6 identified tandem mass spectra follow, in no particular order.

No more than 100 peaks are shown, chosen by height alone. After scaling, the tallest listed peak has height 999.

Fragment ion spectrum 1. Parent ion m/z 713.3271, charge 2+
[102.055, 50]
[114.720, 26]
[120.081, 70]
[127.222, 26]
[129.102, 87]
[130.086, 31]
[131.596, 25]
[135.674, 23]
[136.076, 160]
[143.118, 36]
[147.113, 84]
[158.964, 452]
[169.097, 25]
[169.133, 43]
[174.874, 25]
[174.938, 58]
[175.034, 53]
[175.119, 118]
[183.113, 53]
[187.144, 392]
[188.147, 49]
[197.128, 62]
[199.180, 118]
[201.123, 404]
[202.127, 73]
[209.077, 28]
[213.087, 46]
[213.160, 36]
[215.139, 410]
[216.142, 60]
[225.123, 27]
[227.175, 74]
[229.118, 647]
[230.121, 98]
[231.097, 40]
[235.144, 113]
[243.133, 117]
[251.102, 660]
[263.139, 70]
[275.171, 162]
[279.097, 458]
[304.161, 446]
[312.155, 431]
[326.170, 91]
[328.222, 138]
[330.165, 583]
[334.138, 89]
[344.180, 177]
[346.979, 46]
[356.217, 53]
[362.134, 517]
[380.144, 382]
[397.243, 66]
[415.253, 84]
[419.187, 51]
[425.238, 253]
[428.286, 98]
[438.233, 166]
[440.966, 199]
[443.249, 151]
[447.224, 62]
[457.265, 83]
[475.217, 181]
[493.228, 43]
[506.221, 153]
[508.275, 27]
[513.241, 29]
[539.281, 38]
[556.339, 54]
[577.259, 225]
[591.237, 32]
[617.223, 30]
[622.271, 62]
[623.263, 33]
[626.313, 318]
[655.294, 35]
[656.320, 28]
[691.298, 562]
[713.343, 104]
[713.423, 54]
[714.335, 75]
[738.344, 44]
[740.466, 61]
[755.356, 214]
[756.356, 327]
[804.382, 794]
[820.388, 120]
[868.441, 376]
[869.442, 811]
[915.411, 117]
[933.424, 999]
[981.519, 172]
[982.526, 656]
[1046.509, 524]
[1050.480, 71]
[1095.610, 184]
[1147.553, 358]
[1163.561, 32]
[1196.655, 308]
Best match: DYTLELNASDER
Confidence: 99%
Taxon: Candidatus Nitrosocaldus
Measured neutral mass: 1424.640 Da
Peak labels: immonium E (102.055), immonium Y (136.076), y1 (175.119), a2 (251.102), b2 (279.097), y2 (304.161), internal TLE-H2O (326.170), internal TLE (344.180), internal LEL (356.217), b3-H2O (362.134), b3 (380.144), y3 (419.187), internal TLEL (457.265), b4-H2O (475.217), b4 (493.228), y4 (506.221), y5 (577.259), b5 (622.271), y6 (691.298), y7 (804.382), y8-H2O (915.411), y8 (933.424), y9 (1046.509), y10 (1147.553)

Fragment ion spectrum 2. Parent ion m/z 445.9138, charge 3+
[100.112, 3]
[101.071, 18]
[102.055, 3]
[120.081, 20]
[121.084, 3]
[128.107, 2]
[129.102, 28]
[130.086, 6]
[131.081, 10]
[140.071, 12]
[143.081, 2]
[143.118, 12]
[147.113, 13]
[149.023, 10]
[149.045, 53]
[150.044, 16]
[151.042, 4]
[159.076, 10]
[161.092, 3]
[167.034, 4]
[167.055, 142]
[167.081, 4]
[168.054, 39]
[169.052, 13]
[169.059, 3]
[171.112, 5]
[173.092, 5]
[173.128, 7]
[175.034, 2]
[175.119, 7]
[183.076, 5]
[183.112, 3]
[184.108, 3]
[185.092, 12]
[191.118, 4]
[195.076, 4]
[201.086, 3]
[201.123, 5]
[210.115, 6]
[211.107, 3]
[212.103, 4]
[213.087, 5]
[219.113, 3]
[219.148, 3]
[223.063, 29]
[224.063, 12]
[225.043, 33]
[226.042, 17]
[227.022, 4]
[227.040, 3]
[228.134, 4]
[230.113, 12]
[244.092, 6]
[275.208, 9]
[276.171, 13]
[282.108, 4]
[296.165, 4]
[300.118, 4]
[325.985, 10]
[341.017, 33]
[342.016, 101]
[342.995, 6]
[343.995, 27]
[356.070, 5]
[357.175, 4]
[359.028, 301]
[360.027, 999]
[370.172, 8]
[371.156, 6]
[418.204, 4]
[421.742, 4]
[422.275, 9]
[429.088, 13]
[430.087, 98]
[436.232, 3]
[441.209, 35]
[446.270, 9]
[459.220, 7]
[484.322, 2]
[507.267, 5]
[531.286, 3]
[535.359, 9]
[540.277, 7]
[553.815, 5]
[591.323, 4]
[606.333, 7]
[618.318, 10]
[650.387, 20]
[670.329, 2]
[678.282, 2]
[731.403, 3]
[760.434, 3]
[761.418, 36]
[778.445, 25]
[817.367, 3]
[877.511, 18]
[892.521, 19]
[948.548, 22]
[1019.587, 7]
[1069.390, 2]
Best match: QTSAAVQDLFKK
Confidence: 90%
Taxon: Candidatus Nitrosocaldus
Measured neutral mass: 1334.720 Da
Peak labels: a1 (101.071), immonium F (120.081), immonium F 13C (121.084), y1-H2O (129.102), y1-NH3 (130.086), y1 (147.113), b2-H2O (212.103), b2-NH3 (213.087), b2 (230.113), y2 (275.208), b3-NH3 (300.118), b4-H2O (370.172), b4-NH3 (371.156), y3 (422.275), b5-H2O (441.209), b5 (459.220), y4 (535.359), b6-H2O (540.277), y10^2 (553.815), y5 (650.387), y6-H2O (760.434), y6-NH3 (761.418), y6 (778.445), y7 (877.511), y8 (948.548), y9 (1019.587)

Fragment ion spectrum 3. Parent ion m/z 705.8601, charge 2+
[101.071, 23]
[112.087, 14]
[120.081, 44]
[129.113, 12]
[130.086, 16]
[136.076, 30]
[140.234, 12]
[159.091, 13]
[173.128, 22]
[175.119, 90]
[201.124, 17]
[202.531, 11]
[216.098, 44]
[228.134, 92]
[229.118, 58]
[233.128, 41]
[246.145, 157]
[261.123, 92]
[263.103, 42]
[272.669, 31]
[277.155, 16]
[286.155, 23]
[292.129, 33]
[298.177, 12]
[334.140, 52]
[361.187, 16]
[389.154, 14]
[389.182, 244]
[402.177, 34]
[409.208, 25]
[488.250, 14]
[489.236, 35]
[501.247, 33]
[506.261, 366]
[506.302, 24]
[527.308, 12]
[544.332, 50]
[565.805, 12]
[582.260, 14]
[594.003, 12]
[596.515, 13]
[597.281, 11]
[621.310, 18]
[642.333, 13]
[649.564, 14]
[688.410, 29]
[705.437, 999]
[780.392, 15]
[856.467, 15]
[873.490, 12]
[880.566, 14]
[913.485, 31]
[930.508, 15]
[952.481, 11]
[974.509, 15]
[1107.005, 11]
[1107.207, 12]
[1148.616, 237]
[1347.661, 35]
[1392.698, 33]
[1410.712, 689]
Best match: FDAFGTLDAAARR
Confidence: 99%
Taxon: Candidatus Nitrosocaldus
Measured neutral mass: 1409.706 Da
Peak labels: immonium R-NH3 (112.087), immonium F (120.081), immonium R (129.113), y1 (175.119), b2 (263.103), b3 (334.140), y5-NH3 (527.308), y5 (544.332), y11-H2O^2 (565.805), y6-NH3 (642.333), y8-NH3 (856.467), y8 (873.490), y9-NH3 (913.485), y9 (930.508), y11 (1148.616), p (1410.712)

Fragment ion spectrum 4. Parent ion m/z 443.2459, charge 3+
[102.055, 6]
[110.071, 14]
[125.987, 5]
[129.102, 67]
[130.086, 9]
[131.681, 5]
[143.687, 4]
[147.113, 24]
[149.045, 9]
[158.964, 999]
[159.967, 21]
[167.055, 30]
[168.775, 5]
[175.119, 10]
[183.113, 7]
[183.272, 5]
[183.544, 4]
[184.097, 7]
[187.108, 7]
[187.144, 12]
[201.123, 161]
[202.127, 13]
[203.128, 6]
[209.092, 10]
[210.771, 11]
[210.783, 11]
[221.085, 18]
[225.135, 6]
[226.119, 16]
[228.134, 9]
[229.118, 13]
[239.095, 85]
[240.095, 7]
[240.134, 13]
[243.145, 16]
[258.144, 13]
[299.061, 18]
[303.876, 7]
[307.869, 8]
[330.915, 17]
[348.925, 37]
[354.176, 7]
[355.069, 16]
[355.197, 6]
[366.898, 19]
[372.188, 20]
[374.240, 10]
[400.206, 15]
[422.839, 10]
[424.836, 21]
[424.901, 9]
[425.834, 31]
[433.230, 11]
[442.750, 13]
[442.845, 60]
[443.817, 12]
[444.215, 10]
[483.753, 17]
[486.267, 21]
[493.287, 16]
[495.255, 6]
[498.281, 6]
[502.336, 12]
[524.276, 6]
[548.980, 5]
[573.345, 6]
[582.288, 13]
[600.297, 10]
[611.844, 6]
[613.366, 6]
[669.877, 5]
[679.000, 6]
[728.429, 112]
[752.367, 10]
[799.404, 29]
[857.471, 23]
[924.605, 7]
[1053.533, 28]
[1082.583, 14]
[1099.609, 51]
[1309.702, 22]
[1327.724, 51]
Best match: DLNKEPEKVQK
Confidence: 99%
Taxon: Candidatus Nitrosocaldus
Measured neutral mass: 1326.716 Da
Peak labels: immonium E (102.055), y1-H2O (129.102), y1-NH3 (130.086), y1 (147.113), a2 (201.123), a2 13C (202.127), b2 (229.118), y2-NH3 (258.144), internal NKE-H2O (354.176), internal KEP (355.197), internal NKE (372.188), y3 (374.240), y8^2 (493.287), y4 (502.336), b5-H2O (582.288), b5 (600.297), y5-H2O (613.366), y6 (728.429), y7 (857.471), y9-NH3 (1082.583), y9 (1099.609), p (1327.724)

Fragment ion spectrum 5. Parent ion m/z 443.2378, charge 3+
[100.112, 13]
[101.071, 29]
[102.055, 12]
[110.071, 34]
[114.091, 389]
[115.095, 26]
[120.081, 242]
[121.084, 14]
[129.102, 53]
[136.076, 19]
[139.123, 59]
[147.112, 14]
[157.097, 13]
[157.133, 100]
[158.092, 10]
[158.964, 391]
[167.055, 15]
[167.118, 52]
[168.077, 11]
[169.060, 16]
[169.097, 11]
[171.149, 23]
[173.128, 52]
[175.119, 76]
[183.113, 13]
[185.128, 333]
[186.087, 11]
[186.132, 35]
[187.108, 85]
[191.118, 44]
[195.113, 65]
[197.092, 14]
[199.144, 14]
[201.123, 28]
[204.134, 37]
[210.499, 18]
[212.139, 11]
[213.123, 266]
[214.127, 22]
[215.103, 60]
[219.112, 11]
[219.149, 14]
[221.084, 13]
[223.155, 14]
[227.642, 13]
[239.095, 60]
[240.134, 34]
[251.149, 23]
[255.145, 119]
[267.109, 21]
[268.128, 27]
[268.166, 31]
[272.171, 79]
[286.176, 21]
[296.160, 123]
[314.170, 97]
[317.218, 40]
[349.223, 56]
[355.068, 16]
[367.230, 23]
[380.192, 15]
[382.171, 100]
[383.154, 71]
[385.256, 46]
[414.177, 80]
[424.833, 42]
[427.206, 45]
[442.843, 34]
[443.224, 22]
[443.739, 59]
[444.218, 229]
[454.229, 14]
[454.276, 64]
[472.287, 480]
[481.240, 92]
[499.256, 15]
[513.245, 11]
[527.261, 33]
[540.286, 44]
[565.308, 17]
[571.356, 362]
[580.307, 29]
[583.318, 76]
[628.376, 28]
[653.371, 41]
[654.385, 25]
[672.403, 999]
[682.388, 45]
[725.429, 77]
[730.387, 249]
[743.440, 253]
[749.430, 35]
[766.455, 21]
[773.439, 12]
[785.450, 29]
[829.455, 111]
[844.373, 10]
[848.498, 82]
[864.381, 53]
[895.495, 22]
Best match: QGVDVVFEHIGK
Confidence: 99%
Taxon: Candidatus Nitrosocaldus
Measured neutral mass: 1326.692 Da
Peak labels: a1 (101.071), immonium E (102.055), immonium H (110.071), immonium F (120.081), immonium F 13C (121.084), y1-H2O (129.102), y1 (147.112), a2 (158.092), b2-H2O (168.077), b2-NH3 (169.060), b2 (186.087), y2-NH3 (187.108), y2 (204.134), y4^2 (227.642), b3-NH3 (268.128), y3 (317.218), b4-H2O (382.171), b4-NH3 (383.154), y4 (454.276), b5-H2O (481.240), y5-H2O (565.308), b6-H2O (580.307), y5 (583.318), y6 (730.387), y7 (829.455)

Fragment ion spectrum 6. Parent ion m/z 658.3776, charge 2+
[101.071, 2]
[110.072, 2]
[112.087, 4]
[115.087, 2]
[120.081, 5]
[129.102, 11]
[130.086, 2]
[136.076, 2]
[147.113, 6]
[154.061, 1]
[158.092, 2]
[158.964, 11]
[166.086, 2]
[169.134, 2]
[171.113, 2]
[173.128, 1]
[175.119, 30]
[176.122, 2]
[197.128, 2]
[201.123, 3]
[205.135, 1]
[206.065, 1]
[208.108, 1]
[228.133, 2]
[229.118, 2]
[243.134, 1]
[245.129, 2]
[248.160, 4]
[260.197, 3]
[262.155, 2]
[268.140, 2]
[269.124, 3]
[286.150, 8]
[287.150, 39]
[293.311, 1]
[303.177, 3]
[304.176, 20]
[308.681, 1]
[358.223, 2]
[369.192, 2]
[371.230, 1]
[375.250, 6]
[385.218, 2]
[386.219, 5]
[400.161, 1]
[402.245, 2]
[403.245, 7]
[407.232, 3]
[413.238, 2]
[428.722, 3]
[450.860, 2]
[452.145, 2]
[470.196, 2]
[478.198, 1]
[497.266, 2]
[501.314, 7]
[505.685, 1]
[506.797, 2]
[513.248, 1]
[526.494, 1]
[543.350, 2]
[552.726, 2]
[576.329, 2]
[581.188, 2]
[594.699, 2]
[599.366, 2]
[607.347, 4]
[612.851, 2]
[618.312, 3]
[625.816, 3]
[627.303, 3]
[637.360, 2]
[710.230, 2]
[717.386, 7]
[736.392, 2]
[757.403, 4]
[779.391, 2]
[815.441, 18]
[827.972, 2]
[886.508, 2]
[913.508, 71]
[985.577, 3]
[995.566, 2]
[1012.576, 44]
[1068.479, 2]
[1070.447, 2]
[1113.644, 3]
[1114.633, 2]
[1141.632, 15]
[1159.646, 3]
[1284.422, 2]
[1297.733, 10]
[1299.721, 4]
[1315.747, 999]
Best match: FRVPVSEVVQR
Confidence: 90%
Taxon: Candidatus Nitrosocaldus
Measured neutral mass: 1314.741 Da
Peak labels: immonium Q (101.071), immonium R-NH3 (112.087), immonium F (120.081), y1-NH3 (158.092), y1 (175.119), y1 13C (176.122), y2-NH3 (286.150), b2-NH3 (287.150), y2 (303.177), b2 (304.176), a3 (375.250), y3-NH3 (385.218), b3-NH3 (386.219), y3 (402.245), b3 (403.245), y4 (501.314), y9^2 (506.797), y10-NH3^2 (576.329), b5 (599.366), y6 (717.386), b7 (815.441), y8 (913.508), b9-H2O (995.566), y9 (1012.576), a10 (1113.644), b10 (1141.632), p (1315.747)

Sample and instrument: Derived from Candidatus Nitrosocaldus cavascurensis. Digested with trypsin. Note that the instrument was Q Exactive HF. Fragment peaks have been charge-reduced to 1+ wherever their charge could be determined.